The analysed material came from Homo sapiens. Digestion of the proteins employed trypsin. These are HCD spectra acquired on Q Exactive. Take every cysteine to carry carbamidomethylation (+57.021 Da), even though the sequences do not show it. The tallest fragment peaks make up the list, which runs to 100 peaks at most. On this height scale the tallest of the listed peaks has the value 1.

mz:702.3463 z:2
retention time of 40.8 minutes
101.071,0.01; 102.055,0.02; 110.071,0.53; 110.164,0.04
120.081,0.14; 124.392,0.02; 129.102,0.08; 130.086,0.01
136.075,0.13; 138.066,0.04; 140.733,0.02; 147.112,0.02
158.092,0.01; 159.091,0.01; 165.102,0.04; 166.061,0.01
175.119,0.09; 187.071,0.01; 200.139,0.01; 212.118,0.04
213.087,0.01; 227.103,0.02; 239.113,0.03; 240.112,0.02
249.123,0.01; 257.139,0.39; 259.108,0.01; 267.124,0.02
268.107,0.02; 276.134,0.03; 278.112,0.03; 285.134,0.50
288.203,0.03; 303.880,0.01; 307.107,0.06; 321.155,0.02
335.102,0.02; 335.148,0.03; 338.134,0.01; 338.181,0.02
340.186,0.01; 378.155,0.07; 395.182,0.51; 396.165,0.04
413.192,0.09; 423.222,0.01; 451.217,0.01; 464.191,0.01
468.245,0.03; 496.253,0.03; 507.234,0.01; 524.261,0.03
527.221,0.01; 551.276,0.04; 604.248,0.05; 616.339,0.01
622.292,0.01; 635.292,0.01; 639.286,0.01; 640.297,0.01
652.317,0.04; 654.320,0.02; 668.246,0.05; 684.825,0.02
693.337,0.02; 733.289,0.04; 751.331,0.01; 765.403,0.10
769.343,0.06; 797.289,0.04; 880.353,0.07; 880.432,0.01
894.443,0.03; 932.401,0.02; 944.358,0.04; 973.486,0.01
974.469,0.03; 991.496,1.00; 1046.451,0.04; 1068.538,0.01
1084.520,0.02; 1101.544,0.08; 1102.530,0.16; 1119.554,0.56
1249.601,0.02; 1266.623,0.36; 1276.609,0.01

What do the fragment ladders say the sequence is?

The 2+ precursor ion, m/z 702.3463, has neutral mass 1402.678 Da.

The y series goes from the C-terminus, and its starting value is water plus a proton (19.018):
y1 175.119: +156.101 = R
y2 338.181: +163.062 = Y
y3 524.261: +186.080 = W
y4 652.317: +128.056 = Q
y5 765.403: +113.086 = L/I
y6 894.443: +129.040 = E
y7 991.496: +97.053 = P
y8 1119.554: +128.058 = Q
y9 1266.623: +147.069 = F
Remainder from the last y ion to MH+: 137.06 = H

b ions read from the N-terminal end; the starting point is a proton (1.007):
b2 285.134: +284.127 = tentatively F + H, order unknown
b3 413.192: +128.058 = Q
b5 639.286: +226.094 = tentatively E + P, order unknown
b7 880.432: +241.146 = tentatively L/I + Q, order unknown
Final b -> MH+ less water: 505.24 = an unassigned stretch

Match: HFQPEIQWYR, calculated mass 1402.678 Da. The ladders do not distinguish L from I.

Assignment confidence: near certain
Assigned peaks: 101.071 Imm-Q; 102.055 Imm-E; 110.071 Imm-H; 120.081 Imm-F; 136.075 Imm-Y; 158.092 y1-NH3; 159.091 Imm-W; 175.119 y1; 227.103 internal-PE; 257.139 a2; 267.124 b2-H2O; 276.134 internal-FQ; 285.134 b2; 321.155 y2-NH3; 338.181 y2; 340.186 internal-PEI; 395.182 b3-H2O; 396.165 b3-NH3; 413.192 b3; 468.245 internal-QPEI; 496.253 y7²⁺; 507.234 y3-NH3; 524.261 y3; 551.276 y8-H2O²⁺; 635.292 y4-NH3; 639.286 b5; 652.317 y4; 654.320 internal-PEIQW; 693.337 precursor-H2O²⁺; 765.403 y5; 880.432 b7; 894.443 y6; 973.486 y7-H2O; 974.469 y7-NH3; 991.496 y7; 1101.544 y8-H2O; 1102.530 y8-NH3; 1119.554 y8; 1249.601 y9-NH3; 1266.623 y9